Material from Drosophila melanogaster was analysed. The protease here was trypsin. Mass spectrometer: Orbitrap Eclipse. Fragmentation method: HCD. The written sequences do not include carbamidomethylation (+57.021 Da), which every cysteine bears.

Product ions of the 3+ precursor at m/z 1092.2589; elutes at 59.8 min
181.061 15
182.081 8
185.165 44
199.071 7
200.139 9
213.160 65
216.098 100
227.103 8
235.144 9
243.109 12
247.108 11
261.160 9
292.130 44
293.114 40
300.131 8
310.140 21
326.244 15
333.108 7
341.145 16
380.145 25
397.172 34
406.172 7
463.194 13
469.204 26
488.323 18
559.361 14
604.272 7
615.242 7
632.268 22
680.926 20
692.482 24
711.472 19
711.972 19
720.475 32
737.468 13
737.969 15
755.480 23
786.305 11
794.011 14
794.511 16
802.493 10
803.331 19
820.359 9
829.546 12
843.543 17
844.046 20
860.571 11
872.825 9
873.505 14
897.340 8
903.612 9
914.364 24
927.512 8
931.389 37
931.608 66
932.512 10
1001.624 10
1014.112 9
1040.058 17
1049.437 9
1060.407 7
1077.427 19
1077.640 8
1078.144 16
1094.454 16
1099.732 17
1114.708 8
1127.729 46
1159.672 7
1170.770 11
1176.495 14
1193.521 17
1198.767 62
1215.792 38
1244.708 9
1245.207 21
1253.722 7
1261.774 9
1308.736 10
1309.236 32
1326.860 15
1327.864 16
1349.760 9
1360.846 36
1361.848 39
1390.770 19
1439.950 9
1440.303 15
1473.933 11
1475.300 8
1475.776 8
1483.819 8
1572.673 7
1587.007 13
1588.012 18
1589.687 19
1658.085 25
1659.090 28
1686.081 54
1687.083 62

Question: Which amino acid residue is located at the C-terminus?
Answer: Tyrosine (Y)

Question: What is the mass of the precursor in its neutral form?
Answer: Take the m/z, subtract 1.00728, multiply what remains by 3, and you get 3273.755 Da.

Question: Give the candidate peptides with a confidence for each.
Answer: VILPIRPAAPVAKLFVPENQYGNQYVSQY
Conf.: very strong, 99%
Competing matches: n/a

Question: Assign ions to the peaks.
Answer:
182.081  y1
185.165  a2
213.160  b2
292.130  y2-18
293.114  y2-17
300.131  int(GNQ)
310.140  y2
326.244  b3
341.145  int(PEN)
380.145  y3-17
397.172  y3
406.172  int(NQY)
463.194  int(NQYG)
469.204  int(PENQ)
488.323  int(KLFV)
632.268  int(PENQY)
692.482  b6
711.472  b14-18^2+
711.972  b14-18^2+ isotope
720.475  b14^2+
794.011  b15^2+
794.511  b15^2+ isotope
843.543  b16^2+
844.046  b16^2+ isotope
860.571  b8
903.612  a9
931.608  b9
1077.640  b20^2+
1078.144  b20^2+ isotope
1099.732  a11
1127.729  b11
1170.770  a12
1198.767  b12
1244.708  b23^2+
1245.207  b23^2+ isotope
1308.736  b24^2+
1309.236  b24^2+ isotope
1326.860  b13
1327.864  b13 isotope
1439.950  b14
1572.673  y13-17
1587.007  b15
1588.012  b15 isotope
1589.687  y13
1658.085  a16
1659.090  a16 isotope
1686.081  b16
1687.083  b16 isotope

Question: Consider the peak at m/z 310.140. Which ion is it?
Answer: Assignment for m/z 310.140: y2, i.e. the last 2 residues (QY), charge 1+.

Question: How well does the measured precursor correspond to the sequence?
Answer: With a calculated m/z of 1092.2589, the error comes to 0.0 ppm.